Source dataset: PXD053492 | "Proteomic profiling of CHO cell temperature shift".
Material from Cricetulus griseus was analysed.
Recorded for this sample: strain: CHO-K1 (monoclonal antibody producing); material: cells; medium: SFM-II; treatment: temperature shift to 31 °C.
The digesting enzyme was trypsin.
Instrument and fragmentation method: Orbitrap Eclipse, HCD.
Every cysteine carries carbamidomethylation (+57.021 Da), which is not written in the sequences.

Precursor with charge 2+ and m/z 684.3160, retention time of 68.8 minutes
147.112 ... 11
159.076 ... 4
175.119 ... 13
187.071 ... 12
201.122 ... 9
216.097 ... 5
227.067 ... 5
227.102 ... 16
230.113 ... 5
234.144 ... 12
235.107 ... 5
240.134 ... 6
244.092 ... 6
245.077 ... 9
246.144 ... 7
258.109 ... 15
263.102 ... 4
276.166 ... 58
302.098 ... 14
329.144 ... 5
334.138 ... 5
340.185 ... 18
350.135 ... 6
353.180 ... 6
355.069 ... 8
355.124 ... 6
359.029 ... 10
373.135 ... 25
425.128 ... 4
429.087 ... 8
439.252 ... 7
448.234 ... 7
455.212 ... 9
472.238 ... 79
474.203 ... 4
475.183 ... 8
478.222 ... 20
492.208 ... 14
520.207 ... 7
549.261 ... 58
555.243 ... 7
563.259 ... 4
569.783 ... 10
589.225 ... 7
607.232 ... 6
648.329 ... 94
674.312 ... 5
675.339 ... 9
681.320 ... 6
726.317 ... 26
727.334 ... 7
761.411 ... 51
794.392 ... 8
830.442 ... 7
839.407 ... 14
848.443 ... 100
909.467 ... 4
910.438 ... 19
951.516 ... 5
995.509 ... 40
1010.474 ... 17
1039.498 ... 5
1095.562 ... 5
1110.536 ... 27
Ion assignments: {"int AS": 159.08, "y1": 175.12, "int GE": 187.07, "int SI": 201.12, "int ED-H2O": 227.07, "a3": 230.11, "int FS": 235.11, "int ED": 245.08, "b3": 258.11, "int DF": 263.10, "y2": 276.17, "int GED": 302.10, "int DFS": 350.14, "b4-H2O": 355.12, "b4": 373.14, "y4": 478.22, "a5": 492.21, "b5": 520.21, "y5": 549.26, "b6-H2O": 589.23, "b6": 607.23, "y6": 648.33, "y7": 761.41, "y8-H2O": 830.44, "y8": 848.44, "y9": 995.51, "y10": 1110.54}
First choice: AGEDFSIVASDTR, probability 90%
Precursor mass error: -13.9 ppm
Explained intensity: 61%
Bonds covered: 9 of 12
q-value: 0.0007
Precursor neutral mass: 1366.617 Da
Specificity: one end was not made by the enzyme
Stretches of unproven order: A1-E3, S10-D11